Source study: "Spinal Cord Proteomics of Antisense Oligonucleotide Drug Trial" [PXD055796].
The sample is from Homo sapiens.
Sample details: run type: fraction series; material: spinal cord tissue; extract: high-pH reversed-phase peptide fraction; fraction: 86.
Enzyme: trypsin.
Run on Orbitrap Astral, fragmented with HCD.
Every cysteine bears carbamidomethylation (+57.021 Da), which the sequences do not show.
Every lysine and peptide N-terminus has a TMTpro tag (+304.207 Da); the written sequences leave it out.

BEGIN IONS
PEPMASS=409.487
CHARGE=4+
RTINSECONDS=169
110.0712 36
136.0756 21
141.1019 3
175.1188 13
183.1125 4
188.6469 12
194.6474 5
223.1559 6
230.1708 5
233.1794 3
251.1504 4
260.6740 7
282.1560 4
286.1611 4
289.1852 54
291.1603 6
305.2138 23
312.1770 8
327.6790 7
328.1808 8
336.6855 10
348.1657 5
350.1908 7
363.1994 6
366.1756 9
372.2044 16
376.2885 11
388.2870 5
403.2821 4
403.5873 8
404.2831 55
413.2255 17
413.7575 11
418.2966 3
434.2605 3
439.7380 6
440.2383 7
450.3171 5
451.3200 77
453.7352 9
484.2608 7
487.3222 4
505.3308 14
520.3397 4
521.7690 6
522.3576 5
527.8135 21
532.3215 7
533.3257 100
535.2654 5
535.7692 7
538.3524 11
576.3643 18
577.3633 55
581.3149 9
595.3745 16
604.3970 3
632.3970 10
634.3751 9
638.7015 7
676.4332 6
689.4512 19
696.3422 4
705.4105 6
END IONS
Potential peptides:
1. VTAIHIDPATHR - 0.99
Molecular formula: C66[13C]7H120N20[15N]2O20; Matched intensity: 34%; Cleavages seen: 11 of 11; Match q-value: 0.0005; Species: Homo sapiens; Stretches of unproven order: none
Fragment annotation:
mz,ion
110.0712,imm. H
175.1188,y(1)
282.1560,y(5)-H2O(2+)
291.1603,y(5)(2+)
305.2138,intact tag
312.1770,y(2)
366.1756,int(HID)
376.2885,a(1)
404.2831,b(1)
413.2255,y(3)
413.7575,b(5)(2+)
484.2608,y(4)
487.3222,b(2)-H2O
505.3308,b(2)
521.7690,y(9)-NH3(2+)
527.8135,b(7)(2+)
576.3643,b(3)
581.3149,y(5)
689.4512,b(4)
696.3422,y(6)